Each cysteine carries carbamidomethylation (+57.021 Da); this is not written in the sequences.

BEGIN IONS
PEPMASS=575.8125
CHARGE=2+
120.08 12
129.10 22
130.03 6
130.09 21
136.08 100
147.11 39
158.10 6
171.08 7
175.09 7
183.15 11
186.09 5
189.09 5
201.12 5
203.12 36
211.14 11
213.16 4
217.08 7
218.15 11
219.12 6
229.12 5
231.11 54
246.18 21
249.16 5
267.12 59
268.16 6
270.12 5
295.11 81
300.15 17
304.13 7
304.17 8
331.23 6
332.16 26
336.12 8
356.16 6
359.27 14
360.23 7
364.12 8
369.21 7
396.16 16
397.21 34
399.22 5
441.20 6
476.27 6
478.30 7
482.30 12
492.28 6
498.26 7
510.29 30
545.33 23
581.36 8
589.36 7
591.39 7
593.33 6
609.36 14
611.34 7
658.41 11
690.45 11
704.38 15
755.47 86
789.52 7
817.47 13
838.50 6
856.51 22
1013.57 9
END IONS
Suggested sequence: M[Oxidation]FTPLGELVK
Assignment confidence: 0.99
Calculated monoisotopic mass: 1149.6104 Da; Mass error: +0.1 ppm; Matched intensity: 59%; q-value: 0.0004; Order taken from the database: M1-F2, G6-E7
Ion assignments:
| m/z | ion |
|---|---|
| 755.47 | y7 |
| 295.11 | b2 |
| 267.12 | a2 |
| 231.11 | b2-CH4SO |
| 147.11 | y1 |
| 397.21 | PLGE internal |
| 510.29 | PLGEL internal |
| 332.16 | b3-CH4SO |
| 545.33 | y5 |
| 129.10 | y1-H2O |
| 856.51 | y8 |
| 130.09 | y1-NH3 |
| 246.18 | y2 |
| 300.15 | LGE internal |
| 396.16 | b3 |
| 609.36 | PLGELV internal |
| 359.27 | y3 |
| 120.08 | imm(F) |
| 658.41 | y6 |
| 369.21 | TPLG internal |
| 268.16 | PLG internal |
| 838.50 | y8-H2O |
| 399.22 | GELV internal |

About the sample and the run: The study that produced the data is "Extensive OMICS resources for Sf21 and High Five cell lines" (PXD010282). Species in the dataset: Spodoptera frugiperda and Trichoplusia ni. Digested with trypsin. Note that fragments of known charge are reported as if singly charged.